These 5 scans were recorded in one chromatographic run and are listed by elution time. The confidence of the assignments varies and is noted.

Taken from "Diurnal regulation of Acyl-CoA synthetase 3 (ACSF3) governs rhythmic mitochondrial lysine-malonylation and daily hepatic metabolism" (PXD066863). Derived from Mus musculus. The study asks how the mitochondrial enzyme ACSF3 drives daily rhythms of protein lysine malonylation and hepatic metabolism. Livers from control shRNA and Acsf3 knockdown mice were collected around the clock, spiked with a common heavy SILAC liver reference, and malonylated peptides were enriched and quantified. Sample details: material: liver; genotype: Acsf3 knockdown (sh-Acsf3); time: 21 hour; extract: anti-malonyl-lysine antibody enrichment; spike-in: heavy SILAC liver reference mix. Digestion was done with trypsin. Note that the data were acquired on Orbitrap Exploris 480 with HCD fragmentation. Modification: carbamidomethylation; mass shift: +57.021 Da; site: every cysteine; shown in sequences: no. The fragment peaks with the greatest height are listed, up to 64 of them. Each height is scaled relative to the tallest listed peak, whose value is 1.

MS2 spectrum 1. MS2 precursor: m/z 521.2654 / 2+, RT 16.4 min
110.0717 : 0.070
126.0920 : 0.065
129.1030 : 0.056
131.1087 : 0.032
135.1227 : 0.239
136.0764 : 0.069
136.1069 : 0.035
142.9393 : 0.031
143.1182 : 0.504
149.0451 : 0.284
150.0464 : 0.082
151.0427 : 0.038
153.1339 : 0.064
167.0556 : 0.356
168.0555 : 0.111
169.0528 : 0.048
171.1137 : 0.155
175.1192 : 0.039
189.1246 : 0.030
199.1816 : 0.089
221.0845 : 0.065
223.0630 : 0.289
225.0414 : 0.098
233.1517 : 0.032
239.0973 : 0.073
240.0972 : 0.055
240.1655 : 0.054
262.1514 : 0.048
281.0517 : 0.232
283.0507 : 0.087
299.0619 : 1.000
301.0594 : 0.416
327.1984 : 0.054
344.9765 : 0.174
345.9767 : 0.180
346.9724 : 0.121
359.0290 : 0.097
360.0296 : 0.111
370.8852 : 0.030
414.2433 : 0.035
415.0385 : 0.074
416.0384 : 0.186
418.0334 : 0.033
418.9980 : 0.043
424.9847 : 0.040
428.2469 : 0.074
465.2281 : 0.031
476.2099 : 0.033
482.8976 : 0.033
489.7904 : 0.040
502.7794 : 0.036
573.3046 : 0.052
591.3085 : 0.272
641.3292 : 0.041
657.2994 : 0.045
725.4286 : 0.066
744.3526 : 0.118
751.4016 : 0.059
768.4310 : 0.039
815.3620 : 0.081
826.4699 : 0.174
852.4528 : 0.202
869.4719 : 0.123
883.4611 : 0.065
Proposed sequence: none found

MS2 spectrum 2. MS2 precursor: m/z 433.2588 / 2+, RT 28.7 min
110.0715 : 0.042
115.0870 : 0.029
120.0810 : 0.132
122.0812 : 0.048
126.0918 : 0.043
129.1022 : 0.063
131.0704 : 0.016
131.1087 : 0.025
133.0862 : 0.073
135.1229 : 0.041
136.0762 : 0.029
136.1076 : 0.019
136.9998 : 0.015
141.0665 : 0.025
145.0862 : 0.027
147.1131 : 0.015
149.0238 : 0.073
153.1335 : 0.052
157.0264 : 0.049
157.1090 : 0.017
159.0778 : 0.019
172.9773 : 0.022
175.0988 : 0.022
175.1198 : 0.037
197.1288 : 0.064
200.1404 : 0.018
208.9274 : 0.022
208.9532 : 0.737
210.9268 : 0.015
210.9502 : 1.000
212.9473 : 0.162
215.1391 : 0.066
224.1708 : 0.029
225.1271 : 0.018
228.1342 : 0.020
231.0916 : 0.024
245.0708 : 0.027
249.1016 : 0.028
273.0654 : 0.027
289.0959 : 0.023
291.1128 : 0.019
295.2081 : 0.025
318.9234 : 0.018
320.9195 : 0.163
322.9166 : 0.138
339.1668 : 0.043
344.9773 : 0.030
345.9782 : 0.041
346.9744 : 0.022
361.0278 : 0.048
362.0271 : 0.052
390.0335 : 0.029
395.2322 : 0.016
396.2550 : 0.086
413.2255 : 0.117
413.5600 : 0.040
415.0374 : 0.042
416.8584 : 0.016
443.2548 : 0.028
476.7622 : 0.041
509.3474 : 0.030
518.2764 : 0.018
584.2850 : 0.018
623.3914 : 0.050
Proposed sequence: ELNITAAK(+6)
Probability: 90%
Runners-up: none in contention
Backbone bonds with an ion: 6 of 7
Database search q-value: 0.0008
Fragment ions:
| m/z | ion |
|---|---|
| 135.12 | y1-H2O |
| 136.11 | y1-NH3 |
| 153.13 | y1 |
| 215.14 | a2 |
| 224.17 | y2 |
| 225.13 | b2-H2O |
| 295.21 | y3 |
| 339.17 | b3-H2O |
| 396.26 | y4 |
| 509.35 | y5 |
| 623.39 | y6 |

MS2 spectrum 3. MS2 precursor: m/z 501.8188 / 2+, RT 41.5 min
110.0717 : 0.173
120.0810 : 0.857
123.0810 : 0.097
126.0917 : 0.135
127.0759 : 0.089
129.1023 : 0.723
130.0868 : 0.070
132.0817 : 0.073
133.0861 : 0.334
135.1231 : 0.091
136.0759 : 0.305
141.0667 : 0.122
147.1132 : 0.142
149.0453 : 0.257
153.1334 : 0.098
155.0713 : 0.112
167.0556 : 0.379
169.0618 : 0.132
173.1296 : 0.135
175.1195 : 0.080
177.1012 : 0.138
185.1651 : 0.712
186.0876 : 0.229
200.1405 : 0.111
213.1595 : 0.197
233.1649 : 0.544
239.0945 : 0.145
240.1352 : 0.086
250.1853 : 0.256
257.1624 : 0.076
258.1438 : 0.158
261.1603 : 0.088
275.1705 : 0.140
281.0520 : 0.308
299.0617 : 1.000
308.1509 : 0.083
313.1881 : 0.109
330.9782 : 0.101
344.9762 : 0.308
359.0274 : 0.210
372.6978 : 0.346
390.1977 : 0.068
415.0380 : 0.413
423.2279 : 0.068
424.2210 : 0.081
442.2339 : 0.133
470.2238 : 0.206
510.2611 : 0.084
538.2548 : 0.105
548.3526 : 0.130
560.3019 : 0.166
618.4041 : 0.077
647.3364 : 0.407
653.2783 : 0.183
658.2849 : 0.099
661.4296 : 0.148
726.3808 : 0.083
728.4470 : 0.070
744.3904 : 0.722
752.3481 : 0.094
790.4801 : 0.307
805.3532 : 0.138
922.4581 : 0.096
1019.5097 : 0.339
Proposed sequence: LVEIAQVPK(+6)
Probability: 75%
Runners-up: none in contention
Fragment ions:
| m/z | ion |
|---|---|
| 135.12 | y1-H2O |
| 153.13 | y1 |
| 185.17 | a2 |
| 213.16 | b2 |
| 250.19 | y2 |
| 548.35 | y5 |
| 661.43 | y6 |
| 790.48 | y7 |

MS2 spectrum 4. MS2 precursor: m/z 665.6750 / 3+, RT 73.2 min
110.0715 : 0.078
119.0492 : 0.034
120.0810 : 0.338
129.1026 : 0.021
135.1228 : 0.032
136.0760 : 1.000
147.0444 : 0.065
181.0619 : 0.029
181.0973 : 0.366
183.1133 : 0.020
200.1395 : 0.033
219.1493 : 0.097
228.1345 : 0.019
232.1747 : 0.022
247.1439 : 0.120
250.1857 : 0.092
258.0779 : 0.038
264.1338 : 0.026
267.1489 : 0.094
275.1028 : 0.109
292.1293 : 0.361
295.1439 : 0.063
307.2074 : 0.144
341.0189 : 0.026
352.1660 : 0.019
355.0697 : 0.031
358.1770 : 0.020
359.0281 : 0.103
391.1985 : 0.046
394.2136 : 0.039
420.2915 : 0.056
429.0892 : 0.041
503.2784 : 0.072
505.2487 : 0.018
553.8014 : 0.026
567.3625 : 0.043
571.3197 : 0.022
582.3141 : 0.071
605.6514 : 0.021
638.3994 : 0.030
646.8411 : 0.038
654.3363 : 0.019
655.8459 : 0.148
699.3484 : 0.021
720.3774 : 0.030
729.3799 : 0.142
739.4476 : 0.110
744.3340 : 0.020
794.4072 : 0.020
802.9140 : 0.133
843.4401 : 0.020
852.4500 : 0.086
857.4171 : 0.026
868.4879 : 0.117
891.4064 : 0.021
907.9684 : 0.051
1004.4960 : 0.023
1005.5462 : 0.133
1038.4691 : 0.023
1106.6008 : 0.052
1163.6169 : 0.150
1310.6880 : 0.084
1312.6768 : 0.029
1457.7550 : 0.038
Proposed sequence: YQVFFFGTHETAFLGPK(+6)
Probability: 99%
Runners-up: none in contention
Backbone bonds with an ion: 14 of 16
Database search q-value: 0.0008
Fragment ions:
| m/z | ion |
|---|---|
| 110.07 | imm H |
| 120.08 | imm F |
| 135.12 | y1-H2O |
| 136.08 | imm Y |
| 200.14 | internal QV-CO |
| 219.15 | internal VF-CO |
| 228.13 | internal QV |
| 232.17 | y2-H2O |
| 247.14 | internal VF |
| 250.19 | y2 |
| 264.13 | a2 |
| 267.15 | internal FF-CO |
| 275.10 | b2-NH3 |
| 292.13 | b2 |
| 295.14 | internal FF |
| 307.21 | y3 |
| 352.17 | internal FFG |
| 391.20 | b3 |
| 394.21 | internal VFF |
| 420.29 | y4 |
| 503.28 | y9++ |
| 553.80 | y10++ |
| 567.36 | y5 |
| 582.31 | y11++ |
| 638.40 | y6 |
| 646.84 | y12-H2O++ |
| 655.85 | y12++ |
| 720.38 | y13-H2O++ |
| 729.38 | y13++ |
| 739.45 | y7 |
| 794.41 | y14-NH3++ |
| 802.91 | y14++ |
| 843.44 | y15-H2O++ |
| 852.45 | y15++ |
| 868.49 | y8 |
| 907.97 | y16-NH3++ |
| 1005.55 | y9 |
| 1106.60 | y10 |
| 1163.62 | y11 |
| 1310.69 | y12 |
| 1457.76 | y13 |

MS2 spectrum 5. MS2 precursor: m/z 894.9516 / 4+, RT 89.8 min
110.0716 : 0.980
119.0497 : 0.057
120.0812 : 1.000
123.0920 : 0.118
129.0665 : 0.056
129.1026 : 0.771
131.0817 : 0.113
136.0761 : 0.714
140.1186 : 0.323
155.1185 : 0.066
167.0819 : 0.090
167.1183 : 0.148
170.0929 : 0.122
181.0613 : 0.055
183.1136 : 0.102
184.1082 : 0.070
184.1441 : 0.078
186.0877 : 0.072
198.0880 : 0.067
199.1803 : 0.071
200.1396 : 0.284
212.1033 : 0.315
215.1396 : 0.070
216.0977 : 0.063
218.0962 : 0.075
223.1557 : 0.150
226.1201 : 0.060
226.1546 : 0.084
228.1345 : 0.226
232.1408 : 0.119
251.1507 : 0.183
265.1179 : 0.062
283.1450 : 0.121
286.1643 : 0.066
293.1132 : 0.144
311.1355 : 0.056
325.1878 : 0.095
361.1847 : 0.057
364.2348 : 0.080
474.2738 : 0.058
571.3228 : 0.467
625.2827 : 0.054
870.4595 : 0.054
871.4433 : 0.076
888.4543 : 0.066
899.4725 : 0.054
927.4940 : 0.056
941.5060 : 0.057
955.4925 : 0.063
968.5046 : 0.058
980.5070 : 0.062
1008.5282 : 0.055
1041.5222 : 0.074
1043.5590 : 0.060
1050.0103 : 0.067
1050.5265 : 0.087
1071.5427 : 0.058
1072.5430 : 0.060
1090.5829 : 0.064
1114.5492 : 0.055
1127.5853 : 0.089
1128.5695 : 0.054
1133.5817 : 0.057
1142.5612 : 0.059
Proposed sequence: unknown